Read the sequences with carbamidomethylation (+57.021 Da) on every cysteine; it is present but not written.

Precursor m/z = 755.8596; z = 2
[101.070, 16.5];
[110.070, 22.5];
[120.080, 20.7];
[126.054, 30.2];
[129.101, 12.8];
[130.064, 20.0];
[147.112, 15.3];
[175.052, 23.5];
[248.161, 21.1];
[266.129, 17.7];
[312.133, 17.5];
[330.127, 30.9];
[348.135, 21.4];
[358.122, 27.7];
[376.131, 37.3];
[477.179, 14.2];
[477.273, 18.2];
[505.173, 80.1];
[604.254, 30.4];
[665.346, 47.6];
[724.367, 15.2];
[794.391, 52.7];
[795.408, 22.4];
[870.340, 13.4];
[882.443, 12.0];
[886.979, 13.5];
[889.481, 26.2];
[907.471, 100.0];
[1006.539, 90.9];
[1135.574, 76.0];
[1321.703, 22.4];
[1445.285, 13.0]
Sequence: [Acetyl]-M[Oxidation]WEVLESTTQTK, confident
PTMs: acetylation on the N-terminus and oxidation on M1
Formula: C65H103N15O24S
Theoretical neutral mass: 1509.7021 Da
Error: +1.7 ppm
Explained intensity: 69%
Protein match: Spectrin beta chain, non-erythrocytic 1 (SPTBN1, Q01082)
Location: 1361-1372
Taxon: Homo sapiens
Measured neutral mass: 1509.705 Da
Order not shown by the fragments: M1-W2, S7-T8, T9-Q10
Ions assigned: y1 = 147.112, y2 = 248.161, y4 = 477.273, y6 = 665.346, y7 = 794.391, y8 = 907.471, y9 = 1006.539, y10 = 1135.574, b2 = 376.131, b3 = 505.173, b4 = 604.254, y1-H2O = 129.101, b2-CH4SO = 312.133, b2-H2O = 358.122, a2 = 348.135, a3 = 477.179, immonium Q = 101.070

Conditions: Material from Homo sapiens was analysed. Proteins were cut into peptides with trypsin. Fragmentation by HCD.